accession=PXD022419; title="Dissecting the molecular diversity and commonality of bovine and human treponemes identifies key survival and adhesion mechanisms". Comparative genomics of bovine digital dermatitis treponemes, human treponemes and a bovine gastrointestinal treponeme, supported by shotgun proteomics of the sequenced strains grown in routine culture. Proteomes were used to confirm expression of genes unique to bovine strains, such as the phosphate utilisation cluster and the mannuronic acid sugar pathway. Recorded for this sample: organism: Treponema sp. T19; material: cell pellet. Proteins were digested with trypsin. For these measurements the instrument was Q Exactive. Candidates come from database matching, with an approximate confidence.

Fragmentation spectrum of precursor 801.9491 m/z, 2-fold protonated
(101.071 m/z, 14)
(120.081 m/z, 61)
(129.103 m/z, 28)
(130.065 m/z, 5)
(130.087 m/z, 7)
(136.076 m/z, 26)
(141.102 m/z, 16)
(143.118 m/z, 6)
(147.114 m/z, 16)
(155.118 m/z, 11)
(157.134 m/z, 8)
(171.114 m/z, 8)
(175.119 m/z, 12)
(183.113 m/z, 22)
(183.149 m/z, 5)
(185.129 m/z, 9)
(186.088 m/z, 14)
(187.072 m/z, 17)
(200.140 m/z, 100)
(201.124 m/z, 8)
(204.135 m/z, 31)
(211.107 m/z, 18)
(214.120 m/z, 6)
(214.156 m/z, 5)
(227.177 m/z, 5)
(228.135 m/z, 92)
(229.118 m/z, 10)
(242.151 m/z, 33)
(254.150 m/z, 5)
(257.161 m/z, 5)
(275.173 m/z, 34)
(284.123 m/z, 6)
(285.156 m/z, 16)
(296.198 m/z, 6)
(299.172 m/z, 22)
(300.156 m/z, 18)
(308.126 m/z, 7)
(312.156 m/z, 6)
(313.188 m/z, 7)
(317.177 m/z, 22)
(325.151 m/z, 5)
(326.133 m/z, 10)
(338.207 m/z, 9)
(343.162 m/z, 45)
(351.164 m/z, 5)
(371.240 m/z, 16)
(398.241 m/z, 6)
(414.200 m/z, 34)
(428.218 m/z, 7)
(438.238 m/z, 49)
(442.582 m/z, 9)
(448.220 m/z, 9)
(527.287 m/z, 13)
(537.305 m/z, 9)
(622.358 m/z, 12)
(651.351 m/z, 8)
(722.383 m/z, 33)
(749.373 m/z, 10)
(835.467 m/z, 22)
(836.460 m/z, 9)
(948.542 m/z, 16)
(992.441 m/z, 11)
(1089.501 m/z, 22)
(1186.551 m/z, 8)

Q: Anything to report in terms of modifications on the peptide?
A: No.

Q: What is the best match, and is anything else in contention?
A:
1) NLDALQLIANVYAGK - 0.99

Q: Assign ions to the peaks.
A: 101.071 (immonium Q), 129.103 (y1-H2O), 130.087 (y1-NH3), 136.076 (immonium Y), 147.114 (y1), 157.134 (internal-AL-CO), 185.129 (internal-AL), 186.088 (internal-AN), 187.072 (internal-DA), 200.140 (a2), 201.124 (internal-LD-CO), 204.135 (y2), 211.107 (b2-NH3), 214.120 (internal-NV), 214.156 (internal-LQ-CO), 227.177 (internal-LI), 228.135 (b2), 229.118 (internal-LD), 242.151 (internal-LQ), 257.161 (y3-H2O), 275.173 (y3), 285.156 (internal-ANV), 299.172 (internal-IAN), 300.156 (internal-LDA), 313.188 (internal-ALQ), 325.151 (b3-H2O), 326.133 (b3-NH3), 343.162 (b3), 398.241 (internal-IANV), 414.200 (b4), 428.218 (internal-DALQ), 438.238 (y4), 448.220 (internal-ANVY), 527.287 (b5), 537.305 (y5), 622.358 (y12-NH3²⁺), 651.351 (y6), 722.383 (y7), 835.467 (y8), 948.542 (y9)

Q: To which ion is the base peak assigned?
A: Ion a2 is the peak at m/z 200.140: the first 2 residues (NL), charge 1+, minus CO.

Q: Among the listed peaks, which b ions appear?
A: b2, b3, b4 and b5.

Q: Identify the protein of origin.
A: RNA-binding protein KhpB (khpB, A0AA87TFL8, Treponema medium), residues 129 to 143.

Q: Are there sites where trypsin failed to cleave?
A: None were missed.